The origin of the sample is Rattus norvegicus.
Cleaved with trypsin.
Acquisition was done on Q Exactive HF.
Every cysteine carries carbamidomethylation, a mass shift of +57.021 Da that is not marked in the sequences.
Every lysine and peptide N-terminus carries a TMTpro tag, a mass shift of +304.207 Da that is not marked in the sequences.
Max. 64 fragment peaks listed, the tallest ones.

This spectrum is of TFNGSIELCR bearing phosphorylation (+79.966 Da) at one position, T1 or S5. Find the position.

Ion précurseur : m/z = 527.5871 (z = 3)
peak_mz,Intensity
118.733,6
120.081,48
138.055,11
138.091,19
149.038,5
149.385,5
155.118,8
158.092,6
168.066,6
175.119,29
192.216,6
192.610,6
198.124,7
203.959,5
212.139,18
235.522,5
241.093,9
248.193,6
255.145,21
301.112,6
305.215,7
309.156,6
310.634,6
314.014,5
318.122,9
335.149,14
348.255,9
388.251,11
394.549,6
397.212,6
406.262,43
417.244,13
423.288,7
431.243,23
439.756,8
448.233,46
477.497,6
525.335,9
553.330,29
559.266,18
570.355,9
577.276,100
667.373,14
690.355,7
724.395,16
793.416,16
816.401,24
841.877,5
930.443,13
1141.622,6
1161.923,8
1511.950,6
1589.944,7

The site turns out to be S5: TFNGS[+79.9663]IELCR. Checked against b1 at 406.262, b2 at 553.330 and b4 at 724.395: S5 fits, no fit for T1.

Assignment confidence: 0.99
Annotated peaks: 175.12: y1 +R | 335.15: y2 +C | 448.23: y3 +L | 577.28: y4 +E | 690.36: y5 +I | 406.26: b1 +T | 553.33: b2 +F | 667.37: b3 +N | 724.40: b4 +G | 158.09: y1-NH3 | 318.12: y2-NH3 | 559.27: y4-H2O | 816.40: y7-H3PO4 | 930.44: y8-H3PO4 | 793.42: b5-H3PO4 | 525.34: a2 | 120.08: immonium F | 305.22: whole tag